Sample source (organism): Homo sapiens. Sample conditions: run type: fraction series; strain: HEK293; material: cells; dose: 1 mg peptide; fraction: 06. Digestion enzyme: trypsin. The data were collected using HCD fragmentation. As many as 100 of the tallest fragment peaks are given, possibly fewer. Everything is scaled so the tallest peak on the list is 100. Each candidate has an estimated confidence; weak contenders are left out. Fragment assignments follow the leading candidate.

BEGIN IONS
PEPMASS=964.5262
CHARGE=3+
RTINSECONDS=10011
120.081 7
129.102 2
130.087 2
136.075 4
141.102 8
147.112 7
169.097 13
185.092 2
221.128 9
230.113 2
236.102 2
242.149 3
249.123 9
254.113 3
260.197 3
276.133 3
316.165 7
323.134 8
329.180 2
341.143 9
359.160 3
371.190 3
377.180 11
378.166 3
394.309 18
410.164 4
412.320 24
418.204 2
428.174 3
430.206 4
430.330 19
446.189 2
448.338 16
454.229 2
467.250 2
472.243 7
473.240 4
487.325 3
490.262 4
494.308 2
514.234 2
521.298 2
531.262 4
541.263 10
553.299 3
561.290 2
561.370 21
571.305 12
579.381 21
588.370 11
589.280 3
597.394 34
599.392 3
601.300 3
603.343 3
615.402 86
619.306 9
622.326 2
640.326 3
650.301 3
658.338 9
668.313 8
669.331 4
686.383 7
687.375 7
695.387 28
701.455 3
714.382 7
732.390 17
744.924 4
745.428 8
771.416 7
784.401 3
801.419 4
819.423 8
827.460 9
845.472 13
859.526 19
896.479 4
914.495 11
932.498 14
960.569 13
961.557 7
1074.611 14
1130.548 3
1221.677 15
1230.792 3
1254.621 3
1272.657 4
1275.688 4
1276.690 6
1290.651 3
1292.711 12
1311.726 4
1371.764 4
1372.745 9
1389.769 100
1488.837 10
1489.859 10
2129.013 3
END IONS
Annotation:
* 147.112 = y1 +K
* 260.197 = y2 +I
* 487.325 = y4 +QV
* 588.370 = y5 +T
* 701.455 = y6 +I
* 859.526 = y8 +GT
* 960.569 = y9 +T
* 1074.611 = y10 +N
* 1221.677 = y11 +F
* 1292.711 = y12 +A
* 1389.769 = y13 +P
* 695.387 = y13++
* 1488.837 = y14 +V
* 744.924 = y14++
* 249.123 = b2 +TF
* 377.180 = b3 +Q
* 490.262 = b4 +L
* 619.306 = b5 +Q[Deamidated]
* 732.390 = b6 +L
* 845.472 = b7 +L
* 932.498 = b8 +S
* 1290.651 = b12
* 129.102 = y1-H2O
* 130.087 = y1-NH3
* 1275.688 = y12-NH3
* 1371.764 = y13-H2O
* 1372.745 = y13-NH3
* 686.383 = y13-H2O++
* 473.240 = b4-NH3
* 601.300 = b5-H2O
* 714.382 = b6-H2O
* 827.460 = b7-H2O
* 914.495 = b8-H2O
* 1272.657 = b12-H2O
* 221.128 = a2
* 141.102 = int(PA-CO)
* 169.097 = int(PA)
* 185.092 = int(SP)
* 230.113 = int(TQ)
* 242.149 = int(QL)
* 276.133 = int(FQ)
* 316.165 = int(PAF)
* 329.180 = int(TQV)
* 371.190 = int(QLQ[Deamidated])
* 430.206 = int(PAFN)
* 571.305 = int(PSSSIV)
* 120.081 = imm(F)
Possible peptides:
1. TFQLQ[Deamidated]LLSPSSSIVPAFNTGTITQVIK	0.95
Modifications: deamidation on Q5; Elemental formula: C132H215N31O41; Calculated monoisotopic mass: 2890.5692 Da; Mass error: -4.3 ppm; Matched intensity: 52%; Observed mass: 2890.557 Da